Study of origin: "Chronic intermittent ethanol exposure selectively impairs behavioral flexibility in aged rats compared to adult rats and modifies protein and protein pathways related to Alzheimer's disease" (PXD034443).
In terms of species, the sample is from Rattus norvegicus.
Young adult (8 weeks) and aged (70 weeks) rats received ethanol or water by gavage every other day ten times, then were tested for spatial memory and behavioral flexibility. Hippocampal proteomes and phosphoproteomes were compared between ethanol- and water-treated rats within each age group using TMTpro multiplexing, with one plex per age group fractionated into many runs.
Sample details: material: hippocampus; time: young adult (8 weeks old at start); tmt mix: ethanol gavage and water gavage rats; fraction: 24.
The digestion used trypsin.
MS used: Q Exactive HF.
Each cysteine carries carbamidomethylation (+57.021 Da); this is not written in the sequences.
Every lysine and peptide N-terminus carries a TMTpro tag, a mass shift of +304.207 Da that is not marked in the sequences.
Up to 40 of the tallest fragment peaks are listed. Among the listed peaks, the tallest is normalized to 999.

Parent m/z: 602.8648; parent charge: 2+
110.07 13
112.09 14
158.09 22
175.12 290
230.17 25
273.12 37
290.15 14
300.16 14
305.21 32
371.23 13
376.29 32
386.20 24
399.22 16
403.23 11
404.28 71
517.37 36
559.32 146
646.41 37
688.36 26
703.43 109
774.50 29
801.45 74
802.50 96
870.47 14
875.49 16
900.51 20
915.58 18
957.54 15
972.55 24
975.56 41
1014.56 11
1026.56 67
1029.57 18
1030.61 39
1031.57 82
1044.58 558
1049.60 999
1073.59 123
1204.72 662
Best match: VLEGVIDR
Probability correct: 99%
Other candidates: -
Formula: C47[13C]7H94N12[15N]2O16 | Precursor mass error: +0.2 ppm | Cleavages seen: 7 of 7 | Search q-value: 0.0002 | Protein match: E3 ubiquitin-protein ligase TRIM9 (Trim9, Q91ZY8) | Taxon: Rattus norvegicus
Marked peaks: {"175.12": "y1", "290.15": "y2", "403.23": "y3", "559.32": "y5", "688.36": "y6", "801.45": "y7", "404.28": "b1", "517.37": "b2", "646.41": "b3", "703.43": "b4", "802.50": "b5", "915.58": "b6", "1030.61": "b7", "158.09": "y1-17", "273.12": "y2-17", "386.20": "y3-17", "376.29": "a1", "774.50": "a5", "1204.72": "precursor", "300.16": "internal LEG", "399.22": "internal LEGV", "112.09": "imm. R-17", "305.21": "intact tag"}